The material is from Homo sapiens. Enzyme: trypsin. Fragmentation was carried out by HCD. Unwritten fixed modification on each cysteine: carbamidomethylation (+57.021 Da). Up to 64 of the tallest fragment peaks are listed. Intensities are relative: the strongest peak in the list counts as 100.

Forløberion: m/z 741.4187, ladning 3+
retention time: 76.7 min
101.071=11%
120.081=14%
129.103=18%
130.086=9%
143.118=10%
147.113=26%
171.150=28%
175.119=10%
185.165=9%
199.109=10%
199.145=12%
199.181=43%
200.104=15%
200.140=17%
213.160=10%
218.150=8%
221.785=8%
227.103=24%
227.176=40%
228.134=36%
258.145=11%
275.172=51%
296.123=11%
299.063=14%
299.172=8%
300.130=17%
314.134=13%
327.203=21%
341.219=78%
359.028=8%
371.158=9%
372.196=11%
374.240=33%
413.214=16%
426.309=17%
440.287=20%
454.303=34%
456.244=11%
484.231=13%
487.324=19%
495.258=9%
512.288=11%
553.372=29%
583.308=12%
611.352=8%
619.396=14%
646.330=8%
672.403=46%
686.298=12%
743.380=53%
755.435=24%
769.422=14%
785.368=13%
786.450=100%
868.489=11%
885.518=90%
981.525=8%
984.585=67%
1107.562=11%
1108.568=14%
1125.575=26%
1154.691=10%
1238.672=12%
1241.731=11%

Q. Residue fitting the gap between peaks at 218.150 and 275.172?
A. Taking the difference yields 57.022, in agreement with glycine (G), residue mass 57.021.

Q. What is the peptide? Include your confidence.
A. ILNLVSDPESGIVVNGQLVGAK
Estimated confidence: 99%

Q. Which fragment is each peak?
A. 101.071 [imm. Q], 129.103 [y1-H2O], 130.086 [y1-NH3], 147.113 [y1], 171.150 [int(VV-CO)], 185.165 [int(LV-CO)], 199.109 [int(PE-CO)], 199.145 [int(VV)], 199.181 [a2], 200.140 [y2-H2O], 213.160 [int(LV)], 218.150 [y2], 227.103 [int(PE)], 227.176 [b2], 228.134 [int(LN)], 258.145 [y3-NH3], 275.172 [y3], 296.123 [int(PES-H2O)], 299.172 [int(GQL)], 300.130 [int(NGQ)], 314.134 [int(PES)], 327.203 [int(NLV)], 341.219 [b3], 371.158 [int(PESG)], 374.240 [y4], 413.214 [int(NGQL)], 426.309 [a4], 440.287 [int(LNLV)], 454.303 [b4], 487.324 [y5], 553.372 [b5], 583.308 [int(PESGIV)], 672.403 [y7], 755.435 [b7], 769.422 [y8-NH3], 786.450 [y8], 868.489 [y9-NH3], 885.518 [y9], 981.525 [b9], 984.585 [y10], 1107.562 [b11-H2O], 1108.568 [b11-H2O iso1], 1125.575 [b11], 1154.691 [y12], 1238.672 [b12], 1241.731 [y13]

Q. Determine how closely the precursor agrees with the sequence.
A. The error is +1.1 ppm relative to the theoretical m/z of 741.4179.

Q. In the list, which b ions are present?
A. b2, b3, b4, b5, b7, b9, b11 and b12.